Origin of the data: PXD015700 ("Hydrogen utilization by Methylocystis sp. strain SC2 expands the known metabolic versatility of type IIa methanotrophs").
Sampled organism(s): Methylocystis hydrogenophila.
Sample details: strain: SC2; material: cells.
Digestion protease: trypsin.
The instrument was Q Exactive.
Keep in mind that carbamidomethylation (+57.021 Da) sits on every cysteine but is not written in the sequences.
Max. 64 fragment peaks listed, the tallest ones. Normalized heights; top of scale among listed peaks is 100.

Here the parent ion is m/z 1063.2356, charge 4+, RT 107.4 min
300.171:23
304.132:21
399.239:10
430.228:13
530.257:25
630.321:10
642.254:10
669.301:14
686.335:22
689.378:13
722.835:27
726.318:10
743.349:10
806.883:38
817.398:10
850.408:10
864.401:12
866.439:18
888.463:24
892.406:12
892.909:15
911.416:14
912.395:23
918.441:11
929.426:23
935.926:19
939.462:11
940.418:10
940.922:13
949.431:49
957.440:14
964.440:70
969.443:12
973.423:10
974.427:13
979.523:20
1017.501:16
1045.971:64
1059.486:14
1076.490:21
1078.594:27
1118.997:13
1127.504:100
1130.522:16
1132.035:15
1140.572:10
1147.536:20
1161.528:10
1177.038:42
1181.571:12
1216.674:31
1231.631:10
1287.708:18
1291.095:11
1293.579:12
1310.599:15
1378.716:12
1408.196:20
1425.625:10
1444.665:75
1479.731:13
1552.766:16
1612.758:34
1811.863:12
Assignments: y5 (530.257), y7 (817.398), y8 (918.441), y10 (1161.528), y12 (1444.665), y12^2 (722.835), y14 (1612.758), y14^2 (806.883), y16^2 (892.406), y17^2 (935.926), y18^2 (964.440), y19^2 (1045.971), y20^2 (1127.504), y21^2 (1177.038), b7 (686.335), b8 (743.349), b9 (929.426), b10 (1076.490), b11 (1147.536), b12 (1310.599), b13 (1425.625), y20-NH3^2 (1118.997), b7-NH3 (669.301), b8-NH3 (726.318), b9-H2O (911.416), b9-NH3 (912.395), b10-NH3 (1059.486), b11-NH3 (1130.522), b12-NH3 (1293.579), y16^2 M+1 (892.909)
Proposed peptide: IGGGTNWGWFAYDSGTNLVYYGSGNPAPWNETMRPGDNK
Confidence in the match: almost certain, 99%
Modified residues: none
Calculated mass: 4248.9024 Da
Mass error: +2.6 ppm
Backbone bonds with an ion: 19 of 38
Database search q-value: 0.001
Neutral mass: 4248.913 Da